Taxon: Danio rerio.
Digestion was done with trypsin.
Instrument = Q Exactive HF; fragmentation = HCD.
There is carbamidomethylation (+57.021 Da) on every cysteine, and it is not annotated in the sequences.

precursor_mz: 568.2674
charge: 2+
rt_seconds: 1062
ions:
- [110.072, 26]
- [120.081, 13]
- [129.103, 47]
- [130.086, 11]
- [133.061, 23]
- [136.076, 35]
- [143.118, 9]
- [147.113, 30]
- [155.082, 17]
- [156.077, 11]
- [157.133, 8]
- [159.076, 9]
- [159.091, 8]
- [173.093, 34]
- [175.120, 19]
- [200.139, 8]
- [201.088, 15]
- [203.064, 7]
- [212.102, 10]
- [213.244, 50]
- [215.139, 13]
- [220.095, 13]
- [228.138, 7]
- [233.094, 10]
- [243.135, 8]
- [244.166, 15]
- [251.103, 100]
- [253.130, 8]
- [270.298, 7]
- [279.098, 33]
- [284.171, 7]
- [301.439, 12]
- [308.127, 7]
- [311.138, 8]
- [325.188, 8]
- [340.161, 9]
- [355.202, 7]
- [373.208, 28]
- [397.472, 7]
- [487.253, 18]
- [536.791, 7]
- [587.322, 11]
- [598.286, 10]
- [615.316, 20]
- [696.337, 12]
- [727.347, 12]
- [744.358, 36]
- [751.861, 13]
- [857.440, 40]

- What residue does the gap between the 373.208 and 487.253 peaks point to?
  gap=114.045; residue=asparagine (N); residue mass=114.043

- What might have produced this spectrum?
  DYLEQNPEK
Probability: 0.99
Competing matches: -

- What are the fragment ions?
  [(147.113, "y1"), (373.208, "y3"), (487.253, "y4"), (615.316, "y5"), (744.358, "y6"), (857.440, "y7"), (279.098, "b2"), (129.103, "y1-H2O"), (130.086, "y1-NH3"), (355.202, "y3-H2O"), (598.286, "y5-NH3"), (251.103, "a2"), (212.102, "int. NP"), (215.139, "int. LE-CO"), (243.135, "int. LE"), (340.161, "int. QNP"), (136.076, "immonium Y")]

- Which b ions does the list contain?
  b2.

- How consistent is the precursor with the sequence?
  The m/z calculates to 568.2669, so the error is +0.8 ppm.

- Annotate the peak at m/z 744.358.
  mz=744.358; ion=y6; description=the last 6 residues (EQNPEK), charge 1+